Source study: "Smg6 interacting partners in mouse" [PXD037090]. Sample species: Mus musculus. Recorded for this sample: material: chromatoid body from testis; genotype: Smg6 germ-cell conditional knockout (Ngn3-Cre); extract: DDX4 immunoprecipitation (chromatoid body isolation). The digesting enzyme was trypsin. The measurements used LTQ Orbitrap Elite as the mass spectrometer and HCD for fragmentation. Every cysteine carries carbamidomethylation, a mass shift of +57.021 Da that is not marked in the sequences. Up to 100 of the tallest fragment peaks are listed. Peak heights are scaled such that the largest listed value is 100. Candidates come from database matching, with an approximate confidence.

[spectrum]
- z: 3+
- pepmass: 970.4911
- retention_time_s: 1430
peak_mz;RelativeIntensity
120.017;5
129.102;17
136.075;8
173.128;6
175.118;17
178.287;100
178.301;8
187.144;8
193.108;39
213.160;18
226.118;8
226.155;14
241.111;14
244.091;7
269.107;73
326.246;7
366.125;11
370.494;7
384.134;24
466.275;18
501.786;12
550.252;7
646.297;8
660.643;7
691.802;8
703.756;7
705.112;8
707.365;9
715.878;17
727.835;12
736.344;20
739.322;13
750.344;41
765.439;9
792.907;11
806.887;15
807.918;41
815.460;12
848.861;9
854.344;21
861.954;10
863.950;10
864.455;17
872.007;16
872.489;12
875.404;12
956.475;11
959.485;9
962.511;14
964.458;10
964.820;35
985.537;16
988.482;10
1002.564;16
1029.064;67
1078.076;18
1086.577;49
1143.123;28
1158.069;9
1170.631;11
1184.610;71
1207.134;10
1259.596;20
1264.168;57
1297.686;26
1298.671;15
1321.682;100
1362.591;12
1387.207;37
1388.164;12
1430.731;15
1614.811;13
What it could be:
1. KPESLTADDFSNGHILPVIQTPDMQR 0.90
Modified residues: none
Elemental formula: C126H201N35O42S
Calculated mass: 2908.4389 Da
Precursor error: +4.3 ppm
Matched intensity: 18%
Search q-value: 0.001
Protein: Cytoplasmic dynein 2 heavy chain 1 (Dync2h1, Q45VK7)
Peak assignments: {"y1 +R": 175.118, "y5": 646.297, "y7 +QT": 875.404, "y8 +I": 988.482, "y10 +PV": 1184.610, "y11 +L": 1297.686, "b2 +KP": 226.155, "b13": 1362.591, "b14 2+ +H": 750.344, "b15 2+ +I": 806.887, "parent-NH3 3+": 964.820}
Apparently also in the isolation window: HMDGGQIDGQEITATAVLAPWPRPPPR, 3+, precursor 970.83. Ions: b2 269.107, b3 384.134, y4 466.275, b7 739.322, b8 854.344, y8 1002.564